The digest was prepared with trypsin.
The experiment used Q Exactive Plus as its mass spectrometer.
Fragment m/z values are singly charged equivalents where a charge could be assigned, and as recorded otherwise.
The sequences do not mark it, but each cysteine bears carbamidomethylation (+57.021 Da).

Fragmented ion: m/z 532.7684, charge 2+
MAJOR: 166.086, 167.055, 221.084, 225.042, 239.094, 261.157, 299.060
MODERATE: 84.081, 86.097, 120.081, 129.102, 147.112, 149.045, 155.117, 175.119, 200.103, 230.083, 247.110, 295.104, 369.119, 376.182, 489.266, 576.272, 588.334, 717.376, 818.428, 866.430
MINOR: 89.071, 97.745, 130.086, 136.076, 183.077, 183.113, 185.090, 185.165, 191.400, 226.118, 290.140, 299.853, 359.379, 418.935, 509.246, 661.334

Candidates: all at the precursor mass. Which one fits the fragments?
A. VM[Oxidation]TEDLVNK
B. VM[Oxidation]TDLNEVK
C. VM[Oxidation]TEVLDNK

Candidate C, VM[Oxidation]TEVLDNK. Tally of matched b and y ions: 6 for A, 6 for B and 9 for C.

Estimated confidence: 99%
Peak annotations: y(1) 147.112, y(2) 261.157, y(3) 376.182, y(4) 489.266, y(5) 588.334, y(6) 717.376, y(7) 818.428, b(2) 247.110, b(5) 576.272, y(1)-H2O 129.102, y(1)-NH3 130.086, b(2)-CH4SO 183.113, immonium K-NH3 84.081, immonium L/I 86.097